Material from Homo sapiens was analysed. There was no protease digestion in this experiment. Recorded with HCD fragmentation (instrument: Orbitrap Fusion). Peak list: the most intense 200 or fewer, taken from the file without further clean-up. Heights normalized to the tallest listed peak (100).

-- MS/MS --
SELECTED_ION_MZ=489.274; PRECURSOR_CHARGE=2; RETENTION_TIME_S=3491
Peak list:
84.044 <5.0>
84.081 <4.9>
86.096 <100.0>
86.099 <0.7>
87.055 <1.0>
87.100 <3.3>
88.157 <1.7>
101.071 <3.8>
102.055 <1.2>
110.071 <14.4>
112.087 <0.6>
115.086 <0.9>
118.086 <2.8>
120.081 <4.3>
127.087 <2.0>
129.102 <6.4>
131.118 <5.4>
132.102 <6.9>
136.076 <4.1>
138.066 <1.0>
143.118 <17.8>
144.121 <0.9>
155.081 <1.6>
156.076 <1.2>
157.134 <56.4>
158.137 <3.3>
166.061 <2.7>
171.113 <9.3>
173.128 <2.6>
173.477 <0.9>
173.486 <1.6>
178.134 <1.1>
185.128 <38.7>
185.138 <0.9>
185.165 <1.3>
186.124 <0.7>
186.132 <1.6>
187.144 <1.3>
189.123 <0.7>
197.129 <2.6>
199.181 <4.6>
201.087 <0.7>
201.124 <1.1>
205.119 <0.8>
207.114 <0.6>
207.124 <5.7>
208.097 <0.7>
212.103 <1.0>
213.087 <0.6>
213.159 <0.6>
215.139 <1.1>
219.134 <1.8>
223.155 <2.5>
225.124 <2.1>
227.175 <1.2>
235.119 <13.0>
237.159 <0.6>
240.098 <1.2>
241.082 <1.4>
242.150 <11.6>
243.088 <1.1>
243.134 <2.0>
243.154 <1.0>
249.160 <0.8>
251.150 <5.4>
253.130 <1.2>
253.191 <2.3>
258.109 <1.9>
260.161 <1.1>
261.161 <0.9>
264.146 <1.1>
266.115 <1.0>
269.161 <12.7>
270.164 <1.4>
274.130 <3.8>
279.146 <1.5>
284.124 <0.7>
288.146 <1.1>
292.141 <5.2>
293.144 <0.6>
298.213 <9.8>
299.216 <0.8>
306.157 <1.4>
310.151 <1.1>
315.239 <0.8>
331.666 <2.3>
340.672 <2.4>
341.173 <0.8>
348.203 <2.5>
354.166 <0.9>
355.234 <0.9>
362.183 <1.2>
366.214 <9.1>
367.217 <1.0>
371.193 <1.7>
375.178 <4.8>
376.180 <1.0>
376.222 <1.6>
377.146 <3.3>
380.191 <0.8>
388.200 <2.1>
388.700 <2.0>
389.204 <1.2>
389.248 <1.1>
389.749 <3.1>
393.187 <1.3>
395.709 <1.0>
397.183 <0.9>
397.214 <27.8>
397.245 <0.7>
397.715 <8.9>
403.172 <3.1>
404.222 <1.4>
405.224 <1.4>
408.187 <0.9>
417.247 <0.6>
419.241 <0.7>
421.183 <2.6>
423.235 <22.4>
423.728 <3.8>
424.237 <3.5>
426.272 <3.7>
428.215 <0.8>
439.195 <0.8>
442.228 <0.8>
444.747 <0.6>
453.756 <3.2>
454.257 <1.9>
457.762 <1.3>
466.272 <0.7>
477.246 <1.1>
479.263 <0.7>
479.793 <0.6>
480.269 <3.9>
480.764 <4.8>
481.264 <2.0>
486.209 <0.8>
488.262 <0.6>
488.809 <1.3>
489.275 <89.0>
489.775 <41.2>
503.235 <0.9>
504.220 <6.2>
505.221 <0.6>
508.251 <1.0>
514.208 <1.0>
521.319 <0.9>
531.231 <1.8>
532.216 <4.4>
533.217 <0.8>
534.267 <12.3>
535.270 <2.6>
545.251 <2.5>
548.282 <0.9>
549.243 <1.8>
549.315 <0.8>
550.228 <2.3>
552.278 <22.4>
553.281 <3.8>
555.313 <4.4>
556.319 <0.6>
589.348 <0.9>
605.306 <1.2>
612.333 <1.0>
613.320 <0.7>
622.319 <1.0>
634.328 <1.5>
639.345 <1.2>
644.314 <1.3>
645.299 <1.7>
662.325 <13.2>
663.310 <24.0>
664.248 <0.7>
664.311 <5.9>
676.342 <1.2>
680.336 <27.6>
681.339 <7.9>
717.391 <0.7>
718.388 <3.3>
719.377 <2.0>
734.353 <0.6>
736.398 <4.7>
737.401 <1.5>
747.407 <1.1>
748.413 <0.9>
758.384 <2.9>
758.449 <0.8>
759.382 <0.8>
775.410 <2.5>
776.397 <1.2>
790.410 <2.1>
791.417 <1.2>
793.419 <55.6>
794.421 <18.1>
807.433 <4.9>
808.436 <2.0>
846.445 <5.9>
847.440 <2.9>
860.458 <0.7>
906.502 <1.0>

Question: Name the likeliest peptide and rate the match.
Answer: ALLQEGPHL 99%

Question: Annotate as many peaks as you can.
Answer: y(1) (132.102); y(2) (269.161); y(3) (366.214); y(4) (423.235); y(5) (552.278); y(6) (680.336); y(6)(2+) (340.672); y(7) (793.419); y(7)(2+) (397.214); y(8) (906.502); y(8)(2+) (453.756); b(2) (185.128); b(3) (298.213); b(4) (426.272); b(5) (555.313); b(6) (612.333); b(8) (846.445); b(8)(2+) (423.728); y(2)-18 (251.150); y(3)-18 (348.203); y(4)-18 (405.224); y(5)-18 (534.267); y(6)-18 (662.325); y(6)-17 (663.310); y(6)-18(2+) (331.666); y(7)-18 (775.410); y(7)-17 (776.397); y(8)-18(2+) (444.747); a(2) (157.134); precursor-18(2+) (480.269); precursor-17(2+) (480.764); precursor(2+) (489.275); int. GP-28 (127.087); int. GP (155.081); int. LL-28 (199.181); int. PH-28 (207.124); int. LL (227.175); int. PH (235.119); int. QE-18 (240.098); int. LQ (242.150); int. QE (258.109); int. EGP-18 (266.115); int. EGP (284.124); int. GPH (292.141); int. LLQ (355.234); int. LQE (371.193); int. EGPH (421.183); int. LQEG (428.215); imm. E-18 (84.044); imm. L/I (86.096); imm. Q (101.071); imm. E (102.055); imm. H (110.071); imm. L/I M+1 (87.100); a(2) M+1 (158.137); int. LQ M+1 (243.154); y(2) M+1 (270.164); int. GPH M+1 (293.144); b(3) M+1 (299.216); y(6)(2+) M+1 (341.173); y(3) M+1 (367.217); y(7)(2+) M+1 (397.715); y(4) M+1 (424.237); y(8)(2+) M+1 (454.257); precursor-17(2+) M+1 (481.264); precursor(2+) M+1 (489.775); y(5)-18 M+1 (535.270); y(5) M+1 (553.281); b(5) M+1 (556.319); y(6)-17 M+1 (664.311); y(6) M+1 (681.339); y(7) M+1 (794.421)

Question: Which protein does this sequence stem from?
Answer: Protein NLRC5 (NLRC5, Q86WI3), residues 864 to 872.

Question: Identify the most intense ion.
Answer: m/z 86.096 = imm. L/I; the immonium ion of leucine or isoleucine.

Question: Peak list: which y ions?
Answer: y1, y2, y3, y4, y5, y6, y7 and y8.

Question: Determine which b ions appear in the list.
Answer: b2, b3, b4, b5, b6 and b8.